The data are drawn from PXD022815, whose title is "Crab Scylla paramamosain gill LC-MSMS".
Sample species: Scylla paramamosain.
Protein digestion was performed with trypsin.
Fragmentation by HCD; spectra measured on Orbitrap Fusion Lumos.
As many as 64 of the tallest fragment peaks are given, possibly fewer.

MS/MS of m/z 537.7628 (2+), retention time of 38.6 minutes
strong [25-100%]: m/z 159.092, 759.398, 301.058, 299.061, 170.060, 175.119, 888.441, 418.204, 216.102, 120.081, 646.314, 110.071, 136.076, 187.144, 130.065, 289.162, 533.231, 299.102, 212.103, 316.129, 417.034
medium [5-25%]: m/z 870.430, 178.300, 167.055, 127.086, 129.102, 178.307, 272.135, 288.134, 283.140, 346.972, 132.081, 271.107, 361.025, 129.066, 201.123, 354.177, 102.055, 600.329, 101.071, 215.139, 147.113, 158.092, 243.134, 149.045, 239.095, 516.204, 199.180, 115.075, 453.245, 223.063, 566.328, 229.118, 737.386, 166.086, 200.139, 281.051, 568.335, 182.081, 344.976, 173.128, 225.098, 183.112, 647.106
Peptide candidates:
1. WELLDENR | 0.99
Molecular formula: C47H71N13O16
Calculated monoisotopic mass: 1073.5142 Da
Error: -2.9 ppm
Share of listed intensity explained: 37%
Cleavages seen: 7 of 7
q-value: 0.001
Protein match: MD-2-related lipid-recognition domain-containing protein (O3P69_017183, A0AAW0TUR3)
Protein positions: 129-136
Organism: Scylla paramamosain
Measured neutral mass: 1073.511 Da
Order not shown by the fragments: none
Marked peaks: y1+ (175.119), y2+ (289.162), y3+ (418.204), y4+ (533.231), y5+ (646.314), y6+ (759.398), y7+ (888.441), b2+ (316.129), y1-NH3+ (158.092), y2-NH3+ (272.135), y4-NH3+ (516.204), y7-H2O+ (870.430), a2+ (288.134), imm(E) (102.055), imm(W) (159.092)